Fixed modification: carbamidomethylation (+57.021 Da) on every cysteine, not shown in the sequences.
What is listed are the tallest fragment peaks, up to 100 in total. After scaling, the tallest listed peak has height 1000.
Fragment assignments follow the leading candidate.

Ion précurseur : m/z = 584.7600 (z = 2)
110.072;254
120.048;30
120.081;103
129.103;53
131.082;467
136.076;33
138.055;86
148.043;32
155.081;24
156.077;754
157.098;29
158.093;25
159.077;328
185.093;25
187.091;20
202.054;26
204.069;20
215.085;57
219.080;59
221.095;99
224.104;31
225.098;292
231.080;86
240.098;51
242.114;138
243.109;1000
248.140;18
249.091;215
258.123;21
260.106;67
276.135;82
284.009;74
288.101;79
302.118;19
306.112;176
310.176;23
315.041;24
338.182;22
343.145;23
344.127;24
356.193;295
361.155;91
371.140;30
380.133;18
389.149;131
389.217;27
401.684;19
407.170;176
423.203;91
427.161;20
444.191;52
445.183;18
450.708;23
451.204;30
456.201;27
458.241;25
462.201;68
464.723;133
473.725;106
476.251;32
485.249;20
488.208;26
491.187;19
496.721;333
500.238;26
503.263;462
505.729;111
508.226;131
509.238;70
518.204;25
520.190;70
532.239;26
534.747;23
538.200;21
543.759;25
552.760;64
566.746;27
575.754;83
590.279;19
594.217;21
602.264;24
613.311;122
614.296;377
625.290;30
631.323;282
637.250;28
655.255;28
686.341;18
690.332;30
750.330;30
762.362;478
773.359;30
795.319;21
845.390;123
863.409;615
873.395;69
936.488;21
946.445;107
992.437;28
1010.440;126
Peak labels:
110.072 → immonium H
120.081 → immonium F
131.082 → a(2)
156.077 → y(1)
159.077 → b(2)
219.080 → internal-AM[Oxidation]
221.095 → internal-M[Oxidation]T-CO
225.098 → y(2)-H2O
231.080 → internal-M[Oxidation]T-H2O
242.114 → b(3)-CH4SO
243.109 → y(2)
248.140 → internal-QF-CO
249.091 → internal-M[Oxidation]T
260.106 → internal-MQ
276.135 → internal-QF
288.101 → b(3)-H2O
306.112 → b(3)
338.182 → y(3)-H2O
343.145 → internal-TMQ-H2O
356.193 → y(3)
361.155 → internal-TMQ
380.133 → internal-M[Oxidation]TM
389.149 → b(4)-H2O
389.217 → internal-QFI
423.203 → y(7)-H2O^2
473.725 → y(8)-CH4SO^2
476.251 → internal-QFIS
485.249 → y(4)-H2O
496.721 → y(8)-H2O^2
503.263 → y(4)
505.729 → y(8)^2
508.226 → internal-TMQF
520.190 → b(5)-H2O
532.239 → y(9)-H2O^2
538.200 → b(5)
552.760 → precursor-CH4SO^2
575.754 → precursor-H2O^2
602.264 → b(6)-CH4SO
613.311 → y(5)-H2O
614.296 → y(5)-NH3
631.323 → y(5)
762.362 → y(6)
795.319 → b(7)-H2O
863.409 → y(7)
946.445 → y(8)-CH4SO
992.437 → y(8)-H2O
1010.440 → y(8)
Top hit: SAM[Oxidation]TMQFISH
How sure: 0.99
Mods: oxidation on M3
Chemical formula: C49H77N13O16S2
Share of listed intensity explained: 81%
Bonds covered: 8 of 9

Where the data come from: The sample comes from Homo sapiens. Fragmentation was done with HCD.